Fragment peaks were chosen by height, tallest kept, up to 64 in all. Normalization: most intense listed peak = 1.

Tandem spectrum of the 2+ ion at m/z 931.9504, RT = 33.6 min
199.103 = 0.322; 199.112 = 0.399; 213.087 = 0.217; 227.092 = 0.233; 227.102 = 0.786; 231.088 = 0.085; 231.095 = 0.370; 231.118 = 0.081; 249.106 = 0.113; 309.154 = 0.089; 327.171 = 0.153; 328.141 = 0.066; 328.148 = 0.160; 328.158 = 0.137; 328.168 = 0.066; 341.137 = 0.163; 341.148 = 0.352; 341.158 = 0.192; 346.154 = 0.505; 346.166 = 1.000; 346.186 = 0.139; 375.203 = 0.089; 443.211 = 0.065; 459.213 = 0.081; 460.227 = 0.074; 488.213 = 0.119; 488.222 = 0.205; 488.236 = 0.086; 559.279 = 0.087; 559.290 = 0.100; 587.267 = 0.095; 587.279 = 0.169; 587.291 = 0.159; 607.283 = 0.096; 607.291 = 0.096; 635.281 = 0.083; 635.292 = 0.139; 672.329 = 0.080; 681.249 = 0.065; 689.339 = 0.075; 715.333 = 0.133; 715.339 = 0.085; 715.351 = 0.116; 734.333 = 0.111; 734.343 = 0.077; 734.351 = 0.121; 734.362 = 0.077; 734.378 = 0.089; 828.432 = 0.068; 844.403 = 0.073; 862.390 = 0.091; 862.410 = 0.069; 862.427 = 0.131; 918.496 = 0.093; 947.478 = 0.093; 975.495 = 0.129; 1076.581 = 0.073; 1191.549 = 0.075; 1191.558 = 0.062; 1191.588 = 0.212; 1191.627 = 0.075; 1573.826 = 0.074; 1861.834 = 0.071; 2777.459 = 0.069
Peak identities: 249.106 (y2); 346.166 (y3); 672.329 (y6); 488.213 (b4); 635.281 (b5); 734.351 (b6); 862.410 (b7); 975.495 (b8); 1191.558 (b10); 231.095 (y2-H2O); 328.148 (y3-H2O); 844.403 (b7-H2O); 607.291 (a5); 309.154 (internal PTQ-H2O); 327.171 (internal PTQ); 341.148 (internal PDQ); 375.203 (internal QFV); 587.279 (internal PDQFV); 715.339 (internal PDQFVQ)
Ranked matches:
#1 FPDQFVQITDPTQPET - very high
PTMs: none
Calculated monoisotopic mass: 1861.8734 Da
Intensity explained: 35%
Bond coverage: 8 of 15
Neutral mass: 1861.886 Da
Order not fixed by the main ion series: F1-Q4, T9-D10, P11-Q13, E15-T16

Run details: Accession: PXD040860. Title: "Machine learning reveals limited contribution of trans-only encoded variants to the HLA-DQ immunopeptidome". Species of origin: Homo sapiens. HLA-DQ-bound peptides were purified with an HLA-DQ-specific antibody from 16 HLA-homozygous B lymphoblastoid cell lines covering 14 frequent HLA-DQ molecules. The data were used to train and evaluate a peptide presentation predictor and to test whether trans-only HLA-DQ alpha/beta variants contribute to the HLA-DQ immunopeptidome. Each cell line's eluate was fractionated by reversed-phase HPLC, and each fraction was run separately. Sample details: run type: fraction series; strain: IHW09063; material: HLA-homozygous B lymphoblastoid cells; medium: RPMI with 15% fetal bovine serum and sodium pyruvate; extract: HLA-DQ-bound peptides (SPVL3 antibody affinity eluate); fraction: RP-HPLC fraction 23. The experiment did not involve protease digestion of the sample. MS/MS acquired on TripleTOF 5600.